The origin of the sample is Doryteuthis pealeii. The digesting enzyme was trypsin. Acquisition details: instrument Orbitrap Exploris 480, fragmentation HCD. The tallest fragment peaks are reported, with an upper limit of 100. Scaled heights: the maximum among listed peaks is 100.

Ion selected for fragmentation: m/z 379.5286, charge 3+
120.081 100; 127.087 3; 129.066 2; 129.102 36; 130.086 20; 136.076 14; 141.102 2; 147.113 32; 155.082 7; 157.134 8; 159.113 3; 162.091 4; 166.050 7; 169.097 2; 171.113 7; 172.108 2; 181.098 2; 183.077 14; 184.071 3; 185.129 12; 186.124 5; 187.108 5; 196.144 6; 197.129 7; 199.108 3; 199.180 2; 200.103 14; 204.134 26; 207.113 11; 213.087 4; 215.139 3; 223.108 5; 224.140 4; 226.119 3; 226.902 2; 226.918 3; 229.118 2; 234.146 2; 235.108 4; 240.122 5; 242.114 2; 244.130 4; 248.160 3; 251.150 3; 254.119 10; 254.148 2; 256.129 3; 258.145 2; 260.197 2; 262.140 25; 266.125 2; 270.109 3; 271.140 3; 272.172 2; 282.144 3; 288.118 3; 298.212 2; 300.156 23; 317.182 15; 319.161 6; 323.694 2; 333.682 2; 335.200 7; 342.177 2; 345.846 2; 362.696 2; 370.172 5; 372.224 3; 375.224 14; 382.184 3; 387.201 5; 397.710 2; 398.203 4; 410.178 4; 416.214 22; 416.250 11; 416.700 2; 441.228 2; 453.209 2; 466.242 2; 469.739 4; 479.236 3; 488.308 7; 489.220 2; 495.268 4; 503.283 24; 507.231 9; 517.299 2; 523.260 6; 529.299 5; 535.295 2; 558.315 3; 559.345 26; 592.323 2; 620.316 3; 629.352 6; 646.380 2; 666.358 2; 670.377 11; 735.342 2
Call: TPGSGAHLPN[+0.9840]GK - secure
Theoretical neutral mass: 1135.5622 Da; Mass error: +1.6 ppm; Share of listed intensity explained: 26%; Cleavages seen: 10 of 11; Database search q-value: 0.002; Neutral mass: 1135.564 Da; Order taken from the database: G5-A6
Peaks accounted for: 147.113 = y1, 204.134 = y2, 319.161 = y3, 416.214 = y4, 529.299 = y5, 666.358 = y6, 333.682 = y6++, 397.710 = y8++, 441.228 = y9++, 469.739 = y10++, 345.846 = y11+++, 199.108 = b2, 256.129 = b3, 129.102 = y1-H2O, 130.086 = y1-NH3, 186.124 = y2-H2O, 187.108 = y2-NH3, 398.203 = y4-H2O, 181.098 = b2-H2O, 453.209 = b6-H2O, 171.113 = a2